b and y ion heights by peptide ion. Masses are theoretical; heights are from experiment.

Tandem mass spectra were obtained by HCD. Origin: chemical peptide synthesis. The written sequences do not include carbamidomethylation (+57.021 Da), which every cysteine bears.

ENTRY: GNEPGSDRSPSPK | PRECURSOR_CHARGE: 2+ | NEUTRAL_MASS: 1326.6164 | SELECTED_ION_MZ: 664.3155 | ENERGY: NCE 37
#mass/charge	norm. int.	assignment
147.113	8.0	y1
172.072	43.0	b2
244.166	56.0	y2
301.114	12.0	b3
514.262	100.0	y10++
578.783	8.0	y11++
635.805	2.0	y12++
671.383	14.0	y6
786.410	4.0	y7
813.349	2.0	b8
873.442	7.0	y8
930.464	28.0	y9
1027.517	87.0	y10
1084.465	22.0	b11

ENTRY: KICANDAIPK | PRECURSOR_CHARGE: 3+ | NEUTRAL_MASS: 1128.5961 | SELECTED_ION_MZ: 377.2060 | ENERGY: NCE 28
#mass/charge	norm. int.	assignment
147.113	17.0	y1
201.612	1.0	b3++
237.131	1.0	b4++
242.186	3.0	b2
244.166	100.0	y2
294.152	1.0	b5++
351.666	5.0	b6++
357.250	20.0	y3
402.217	18.0	b3
428.287	7.0	y4
473.254	10.0	b4
543.314	8.0	y5
587.297	4.0	b5
657.357	2.0	y6
702.324	19.0	b6
773.361	5.0	b7

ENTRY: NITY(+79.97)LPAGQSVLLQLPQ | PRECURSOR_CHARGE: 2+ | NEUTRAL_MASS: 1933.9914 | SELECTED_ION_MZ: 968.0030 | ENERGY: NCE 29
#mass/charge	norm. int.	assignment
147.076	8.0	y1
228.134	2.0	b2
244.129	100.0	y2
329.182	1.0	b3
357.213	14.0	y3
572.212	8.0	b4
685.296	13.0	b5
1038.466	2.0	b9
1224.566	2.0	b11
1250.710	7.0	y12
1337.650	5.0	b12
1450.734	2.0	b13
1578.793	2.0	b14
1691.877	6.0	b15

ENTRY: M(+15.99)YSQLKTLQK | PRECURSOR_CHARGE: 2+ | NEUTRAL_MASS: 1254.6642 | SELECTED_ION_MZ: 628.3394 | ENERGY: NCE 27
#mass/charge	norm. int.	assignment
147.113	45.0	y1
275.171	28.0	y2
311.106	62.0	b2
388.255	14.0	y3
398.138	19.0	b3
434.715	1.0	b7++
473.290	32.0	y8++
489.303	42.0	y4
526.197	16.0	b4
554.822	11.0	y9++
555.287	10.0	b9++
617.398	41.0	y5
639.281	26.0	b5
730.482	31.0	y6
767.376	5.0	b6
858.541	27.0	y7
868.423	12.0	b7
945.573	100.0	y8
981.507	26.0	b8
1108.636	11.0	y9
1109.566	31.0	b9